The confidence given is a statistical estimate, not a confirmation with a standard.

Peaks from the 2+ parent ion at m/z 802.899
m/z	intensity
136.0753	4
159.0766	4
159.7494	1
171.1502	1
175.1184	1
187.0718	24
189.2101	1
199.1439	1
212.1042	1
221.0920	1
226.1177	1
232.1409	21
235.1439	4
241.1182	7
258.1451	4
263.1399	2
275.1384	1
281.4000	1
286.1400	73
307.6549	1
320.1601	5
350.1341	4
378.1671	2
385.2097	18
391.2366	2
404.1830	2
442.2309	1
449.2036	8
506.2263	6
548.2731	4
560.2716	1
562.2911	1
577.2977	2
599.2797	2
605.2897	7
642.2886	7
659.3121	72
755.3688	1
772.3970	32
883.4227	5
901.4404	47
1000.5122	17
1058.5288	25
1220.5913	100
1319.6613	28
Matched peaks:
mz,ion
175.1184,y1
232.1409,y2
659.3121,y6
772.3970,y7
901.4404,y8
1000.5122,y9
1220.5913,y11
1319.6613,y12
187.0718,b2
286.1400,b3
385.2097,b4
548.2731,b5
605.2897,b6
642.2886,y6-17
755.3688,y7-17
883.4227,y8-18
159.0766,a2
258.1451,a3
577.2977,a6
171.1502,internal-VV-28
199.1439,internal-VV
212.1042,internal-PN
221.0920,internal-YG
235.1439,internal-VY-28
263.1399,internal-VY
320.1601,internal-VYG
449.2036,internal-YGVE
136.0753,imm Y
Sequence: DAVVYGVEIPNTDGR, firm
PTMs: none | Intensity explained: 89% | Bond coverage: 10 of 14 | Observed mass: 1603.783 Da | Stretches of unproven order: D1-A2, P10-D13

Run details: Species listed for the study: Spodoptera frugiperda and Trichoplusia ni. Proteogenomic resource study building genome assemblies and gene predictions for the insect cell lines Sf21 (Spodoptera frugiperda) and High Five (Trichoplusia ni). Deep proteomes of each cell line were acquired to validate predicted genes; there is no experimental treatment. Recorded for this sample: strain: High Five; material: cells; extract: tryptic peptides, high pH reversed-phase prefractionated; method: MaxQuant Andromeda peak list, HCD FTMS. Peptides were produced with trypsin as the protease. Charge deconvolution was applied to those fragments whose charge was readable.